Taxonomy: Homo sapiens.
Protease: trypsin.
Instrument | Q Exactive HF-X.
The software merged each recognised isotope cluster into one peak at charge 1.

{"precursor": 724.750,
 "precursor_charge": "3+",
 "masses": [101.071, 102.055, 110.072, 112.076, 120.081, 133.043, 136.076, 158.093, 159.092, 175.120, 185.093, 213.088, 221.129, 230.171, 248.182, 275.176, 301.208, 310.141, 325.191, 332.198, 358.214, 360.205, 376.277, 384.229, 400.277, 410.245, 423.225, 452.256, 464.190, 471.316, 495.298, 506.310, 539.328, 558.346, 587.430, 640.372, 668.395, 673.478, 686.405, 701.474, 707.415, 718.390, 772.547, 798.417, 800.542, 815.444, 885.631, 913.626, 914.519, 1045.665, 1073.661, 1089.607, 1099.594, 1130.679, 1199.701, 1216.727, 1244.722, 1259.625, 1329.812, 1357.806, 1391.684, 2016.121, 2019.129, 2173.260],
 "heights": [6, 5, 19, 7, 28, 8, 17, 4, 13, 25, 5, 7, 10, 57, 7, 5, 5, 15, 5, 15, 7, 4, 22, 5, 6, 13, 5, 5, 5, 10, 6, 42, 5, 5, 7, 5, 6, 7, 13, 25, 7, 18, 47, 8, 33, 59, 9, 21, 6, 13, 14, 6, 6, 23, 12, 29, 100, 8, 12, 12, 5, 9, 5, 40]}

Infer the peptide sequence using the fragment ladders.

At charge 3+, a precursor m/z of 724.750 gives a neutral mass of 2171.228 Da.

For the y series, read from the C-terminus and start from water plus a proton (19.018):
y1 175.120: +156.102 = R
y(n) 506.310: +331.190 = a gap that this step does not resolve
y(n) 718.390: +212.080 = tentatively D + P, order unknown
y(n) 815.444: +97.054 = P
y(n) 1099.594: +284.150 = tentatively Q + R, order unknown
y(n) 1259.625: +160.031 = C(+57.02)
Beyond the last y ion, up to the whole peptide (MH+): 912.61 = a gap that this step does not resolve

From the N-terminus, the b series, with one proton (1.007) as its origin:
b1 587.430: +586.423 = K(+229.16) with the terminal +229.16
b2 701.474: +114.044 = N
b3 800.542: +99.068 = V
b4 913.626: +113.084 = L/I
b5 1073.661: +160.035 = C(+57.02)
b6 1130.679: +57.018 = G
b7 1244.722: +114.043 = N
b8 1357.806: +113.084 = L/I

The steps fix [TMT6plex]-K[TMT6plex]NVLC[Carbamidomethyl]GNLP<212.080><331.190>R, where a mass stands for residues that they leave open. Any L could be I.

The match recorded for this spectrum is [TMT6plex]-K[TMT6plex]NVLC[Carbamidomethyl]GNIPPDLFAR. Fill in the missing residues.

212.080: PD, 212.080 by calculation
331.190: LFA, 331.190 by calculation
Total: 2171.229 Da calculated, 2171.228 Da from the precursor.

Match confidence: 99%
Fragment matches: 120.08 (imm. F), 133.04 (imm. C(cam)), 158.09 (y1-NH3), 175.12 (y1), 185.09 (int PD-CO), 213.09 (int PD), 230.17 (intact tag), 310.14 (int PPD), 332.20 (int LFA), 423.23 (int IPPD), 506.31 (y4), 587.43 (b1), 673.48 (a2), 701.47 (b2), 718.39 (y6), 772.55 (a3), 798.42 (y7-NH3), 800.54 (b3), 815.44 (y7), 885.63 (a4), 913.63 (b4), 1045.67 (a5), 1073.66 (b5), 1099.59 (y10), 1130.68 (b6), 1216.73 (a7), 1244.72 (b7), 1259.63 (y11), 1329.81 (a8), 1357.81 (b8)